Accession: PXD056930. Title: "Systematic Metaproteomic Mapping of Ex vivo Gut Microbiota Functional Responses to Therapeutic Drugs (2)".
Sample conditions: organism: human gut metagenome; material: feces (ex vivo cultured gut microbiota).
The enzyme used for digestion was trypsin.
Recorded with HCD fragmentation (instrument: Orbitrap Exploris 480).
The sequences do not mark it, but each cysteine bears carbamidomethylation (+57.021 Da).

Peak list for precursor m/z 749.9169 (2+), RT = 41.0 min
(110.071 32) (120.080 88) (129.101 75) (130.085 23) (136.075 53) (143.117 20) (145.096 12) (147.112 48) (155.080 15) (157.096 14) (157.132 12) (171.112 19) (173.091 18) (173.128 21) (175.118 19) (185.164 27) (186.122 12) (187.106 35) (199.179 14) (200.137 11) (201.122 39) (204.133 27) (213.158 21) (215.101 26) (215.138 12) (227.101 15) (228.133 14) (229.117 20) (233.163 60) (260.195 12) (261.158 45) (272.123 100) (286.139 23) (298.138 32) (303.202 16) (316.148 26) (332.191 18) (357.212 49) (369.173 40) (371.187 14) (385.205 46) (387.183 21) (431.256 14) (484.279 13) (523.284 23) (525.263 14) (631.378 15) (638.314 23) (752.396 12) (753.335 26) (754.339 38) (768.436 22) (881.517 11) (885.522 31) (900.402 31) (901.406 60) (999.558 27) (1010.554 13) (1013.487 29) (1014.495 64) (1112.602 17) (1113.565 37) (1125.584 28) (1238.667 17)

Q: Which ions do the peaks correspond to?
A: y1 (147.112) | y2 (204.133) | y4 (332.191) | y5 (431.256) | y7 (631.378) | y8 (768.436) | y9 (881.517) | y10 (1010.554) | y11 (1125.584) | y12 (1238.667) | b2 (261.158) | y1-H2O (129.101) | y1-NH3 (130.085) | y2-H2O (186.122) | y2-NH3 (187.106) | a2 (233.163) | internal VGA (228.133) | internal TVVG (357.212) | imm(H) (110.071) | imm(F) (120.080)

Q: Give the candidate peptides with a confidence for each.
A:
* LFIDELHTVVGAGK | 99%

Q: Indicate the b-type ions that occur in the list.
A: b2.

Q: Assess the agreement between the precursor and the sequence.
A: The error is +0.1 ppm, given a calculated m/z of 749.9168.

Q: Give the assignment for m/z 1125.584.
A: The ion y11 accounts for m/z 1125.584: the last 11 residues (DELHTVVGAGK), charge 1+.